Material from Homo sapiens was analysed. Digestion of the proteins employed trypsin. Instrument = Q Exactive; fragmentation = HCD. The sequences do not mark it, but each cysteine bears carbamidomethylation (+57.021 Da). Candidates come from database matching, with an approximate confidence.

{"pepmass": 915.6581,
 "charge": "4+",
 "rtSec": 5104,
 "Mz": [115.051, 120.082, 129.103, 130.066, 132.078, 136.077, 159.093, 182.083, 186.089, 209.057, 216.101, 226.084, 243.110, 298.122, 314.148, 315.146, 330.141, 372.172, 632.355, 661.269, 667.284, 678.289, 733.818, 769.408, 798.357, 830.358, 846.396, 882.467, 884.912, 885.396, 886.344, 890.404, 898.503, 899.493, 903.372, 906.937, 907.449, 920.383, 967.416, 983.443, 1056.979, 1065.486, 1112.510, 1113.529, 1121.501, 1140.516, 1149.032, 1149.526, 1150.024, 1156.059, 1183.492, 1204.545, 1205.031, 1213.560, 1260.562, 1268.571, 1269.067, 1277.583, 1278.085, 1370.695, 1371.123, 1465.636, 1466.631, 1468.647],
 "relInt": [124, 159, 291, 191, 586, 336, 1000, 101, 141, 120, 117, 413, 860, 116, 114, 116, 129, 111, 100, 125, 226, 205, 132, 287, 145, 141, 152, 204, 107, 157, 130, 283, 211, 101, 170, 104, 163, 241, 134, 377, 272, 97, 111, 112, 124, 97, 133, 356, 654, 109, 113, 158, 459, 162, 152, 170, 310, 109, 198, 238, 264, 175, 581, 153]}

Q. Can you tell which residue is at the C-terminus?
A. Y, that is, tyrosine.

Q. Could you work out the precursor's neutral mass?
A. 3658.603 Da, from (m/z − 1.00728) × 4.

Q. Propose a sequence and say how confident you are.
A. NQSQGYNQWQQGQFWGQKPWSQ(deam)HYHQGYY
Probability correct: 95%

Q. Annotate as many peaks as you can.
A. 120.082: immonium F | 136.077: immonium Y | 159.093: immonium W | 182.083: y1+ | 186.089: int QG | 216.101: int QS | 226.084: b2-NH3+ | 243.110: b2+ | 314.148: int QQG | 315.146: int QW | 330.141: b3+ | 372.172: int WGQ | 661.269: b6-NH3+ | 667.284: y5+ | 678.289: b6+ | 733.818: y11++ | 830.358: y6+ | 890.404: y14++ | 903.372: b8-NH3+ | 920.383: b8+ | 967.416: y7+ | 983.443: y15++ | 1056.979: y16++ | 1112.510: y17-NH3++ | 1140.516: y18-H2O++ | 1149.526: y18++ | 1150.024: y18++ isotope | 1183.492: y9+ | 1204.545: y19-H2O++ | 1205.031: y19-NH3++ | 1213.560: y19++ | 1268.571: y20-H2O++ | 1269.067: y20-NH3++ | 1277.583: y20++ | 1278.085: y20++ isotope | 1466.631: y11+

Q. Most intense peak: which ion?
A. Ion: immonium W. m/z: 159.093. Corresponds to the immonium ion of tryptophan.